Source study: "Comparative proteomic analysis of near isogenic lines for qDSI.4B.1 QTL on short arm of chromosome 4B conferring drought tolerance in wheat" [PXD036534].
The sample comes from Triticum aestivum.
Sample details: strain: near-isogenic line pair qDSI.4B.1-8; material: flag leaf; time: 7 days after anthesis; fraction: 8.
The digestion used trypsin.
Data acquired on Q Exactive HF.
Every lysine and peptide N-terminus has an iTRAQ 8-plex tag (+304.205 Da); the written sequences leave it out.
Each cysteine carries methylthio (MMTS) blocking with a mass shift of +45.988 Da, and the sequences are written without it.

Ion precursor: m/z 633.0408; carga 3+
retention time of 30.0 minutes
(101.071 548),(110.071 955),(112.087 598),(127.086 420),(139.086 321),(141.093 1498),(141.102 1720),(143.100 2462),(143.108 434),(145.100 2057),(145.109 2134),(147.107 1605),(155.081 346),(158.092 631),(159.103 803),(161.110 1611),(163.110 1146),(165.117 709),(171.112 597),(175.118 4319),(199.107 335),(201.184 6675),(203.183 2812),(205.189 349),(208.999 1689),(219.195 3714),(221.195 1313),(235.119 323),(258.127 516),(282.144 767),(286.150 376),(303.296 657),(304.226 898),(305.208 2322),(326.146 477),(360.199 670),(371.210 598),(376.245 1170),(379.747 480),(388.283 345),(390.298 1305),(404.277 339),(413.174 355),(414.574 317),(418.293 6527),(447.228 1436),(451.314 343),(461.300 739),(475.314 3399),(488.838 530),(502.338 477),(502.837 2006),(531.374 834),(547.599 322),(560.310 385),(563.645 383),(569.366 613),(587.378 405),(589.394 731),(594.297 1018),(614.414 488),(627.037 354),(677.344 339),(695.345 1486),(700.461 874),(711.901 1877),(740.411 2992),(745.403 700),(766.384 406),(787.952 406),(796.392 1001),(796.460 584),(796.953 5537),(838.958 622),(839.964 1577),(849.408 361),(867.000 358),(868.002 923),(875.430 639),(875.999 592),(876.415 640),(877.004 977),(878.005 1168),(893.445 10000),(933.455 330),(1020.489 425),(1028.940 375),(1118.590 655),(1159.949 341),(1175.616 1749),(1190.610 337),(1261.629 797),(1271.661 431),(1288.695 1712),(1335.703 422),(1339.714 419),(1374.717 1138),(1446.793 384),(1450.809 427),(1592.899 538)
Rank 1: LGPKPTTFSGQR
Certainty: 99%
Chemical formula: C71[13C]14H141N23[15N]2O23; Calculated mass: 1896.1043 Da; Precursor mass error: -1.9 ppm; Explained intensity: 35%; Backbone bonds with an ion: 9 of 11; Observed mass: 1896.101 Da
What each peak is: 175.12 (y1), 360.20 (y3), 447.23 (y4), 594.30 (y5), 695.35 (y6), 796.39 (y7), 893.45 (y8), 711.90 (y10^2), 740.41 (y11^2), 418.29 (b1), 475.31 (b2), 502.84 (b4^2), 158.09 (y1-17), 286.15 (y2-17), 875.43 (y8-18), 876.42 (y8-17), 390.30 (a1), 627.04 (prec-18^3), 587.38 (internal GPK), 101.07 (Imm-Q), 112.09 (Imm-R-17)